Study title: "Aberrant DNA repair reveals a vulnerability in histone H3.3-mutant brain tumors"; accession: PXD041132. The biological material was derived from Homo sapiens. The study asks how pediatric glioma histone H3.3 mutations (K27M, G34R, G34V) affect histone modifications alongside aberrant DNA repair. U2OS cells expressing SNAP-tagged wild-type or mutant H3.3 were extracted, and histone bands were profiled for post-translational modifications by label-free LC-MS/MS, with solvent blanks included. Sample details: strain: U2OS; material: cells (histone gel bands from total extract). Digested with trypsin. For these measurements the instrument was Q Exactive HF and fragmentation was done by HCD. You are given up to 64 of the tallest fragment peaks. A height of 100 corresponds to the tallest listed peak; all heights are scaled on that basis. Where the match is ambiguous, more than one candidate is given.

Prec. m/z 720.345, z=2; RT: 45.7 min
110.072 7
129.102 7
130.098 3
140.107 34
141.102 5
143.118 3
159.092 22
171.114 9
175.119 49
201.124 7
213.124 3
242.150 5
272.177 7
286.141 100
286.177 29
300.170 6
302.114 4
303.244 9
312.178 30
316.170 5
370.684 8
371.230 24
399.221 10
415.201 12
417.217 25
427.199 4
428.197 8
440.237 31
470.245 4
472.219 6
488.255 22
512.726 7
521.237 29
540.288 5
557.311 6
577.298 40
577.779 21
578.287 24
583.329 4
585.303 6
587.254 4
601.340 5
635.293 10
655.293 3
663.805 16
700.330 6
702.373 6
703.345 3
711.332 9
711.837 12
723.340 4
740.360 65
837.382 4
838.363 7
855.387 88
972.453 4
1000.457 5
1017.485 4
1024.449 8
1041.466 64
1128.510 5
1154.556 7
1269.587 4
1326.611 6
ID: LGDLWDYHQHR
Estimated confidence: 99%
Modified residues: none | Molecular formula: C65H90N20O18 | Backbone bonds with an ion: 10 of 10 | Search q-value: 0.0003 | Protein: Iron-sulfur cluster assembly factor IBA57, mitochondrial (IBA57, Q5T440) | Precursor neutral mass: 1438.675 Da | Stretches of unproven order: none
Annotation:
| m/z | ion |
|---|---|
| 110.072 | imm(H) |
| 143.118 | a2 |
| 159.092 | imm(W) |
| 171.114 | b2 |
| 175.119 | y1 |
| 272.177 | int LW-CO |
| 286.141 | b3 |
| 300.170 | int LW |
| 302.114 | int WD |
| 312.178 | y2 |
| 370.684 | y5++ |
| 371.230 | a4 |
| 399.221 | b4 |
| 415.201 | int DLW |
| 428.197 | y6++ |
| 440.237 | y3 |
| 472.219 | int GDLW |
| 512.726 | y7-NH3++ |
| 521.237 | y7++ |
| 557.311 | a5 |
| 577.298 | y4 |
| 577.779 | y8++ |
| 585.303 | b5 |
| 635.293 | y9++ |
| 655.293 | y10-NH3++ |
| 663.805 | y10++ |
| 700.330 | b6 |
| 711.837 | prec-NH3++ |
| 723.340 | y5-NH3 |
| 740.360 | y5 |
| 837.382 | y6-H2O |
| 838.363 | y6-NH3 |
| 855.387 | y6 |
| 972.453 | a8 |
| 1000.457 | b8 |
| 1024.449 | y7-NH3 |
| 1041.466 | y7 |
| 1128.510 | b9 |
| 1154.556 | y8 |
| 1269.587 | y9 |
| 1326.611 | y10 |